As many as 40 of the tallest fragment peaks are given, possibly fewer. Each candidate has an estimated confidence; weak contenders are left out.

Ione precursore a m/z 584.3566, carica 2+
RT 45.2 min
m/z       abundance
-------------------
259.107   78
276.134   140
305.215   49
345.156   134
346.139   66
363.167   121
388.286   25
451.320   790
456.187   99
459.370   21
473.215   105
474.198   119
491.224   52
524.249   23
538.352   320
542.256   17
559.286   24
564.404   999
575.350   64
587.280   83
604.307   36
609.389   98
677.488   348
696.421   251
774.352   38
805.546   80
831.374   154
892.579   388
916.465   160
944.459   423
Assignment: QFSQILK[TMTpro], firm
Mods: a TMTpro tag on K7 | Elemental formula: C48[13C]7H91N11[15N]2O14 | Share of listed intensity explained: 69% | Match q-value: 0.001 | Protein: 1,4-alpha-glucan-branching enzyme (GBE1, Q04446) | Residues: 51-57 | Organism: Homo sapiens | Precursor neutral mass: 1166.699 Da
Peak identities:
| m/z | ion |
|---|---|
| 564.404 | y2 |
| 451.320 | y1 |
| 892.579 | y5 |
| 677.488 | y3 |
| 276.134 | b2 |
| 345.156 | b3-H2O |
| 363.167 | b3 |
| 474.198 | b4-NH3 |
| 473.215 | b4-H2O |
| 587.280 | b5-NH3 |
| 805.546 | y4 |
| 259.107 | b2-NH3 |
| 346.139 | b3-NH3 |
| 575.350 | precursor-H2O^2 |
| 491.224 | b4 |
| 305.215 | cleaved tag |
| 604.307 | b5 |

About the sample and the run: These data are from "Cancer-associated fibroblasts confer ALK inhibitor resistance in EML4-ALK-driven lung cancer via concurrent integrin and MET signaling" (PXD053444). Sample: Homo sapiens. The sample: run type: fraction series; extract: whole proteome (no phospho-enrichment); tmt channels: vehicle (DMSO) or ALK inhibitor (AL1), monoculture or coculture with fibroblasts, 4 replicates each; fraction: 14. Protease used: trypsin. The instrument used was Q Exactive.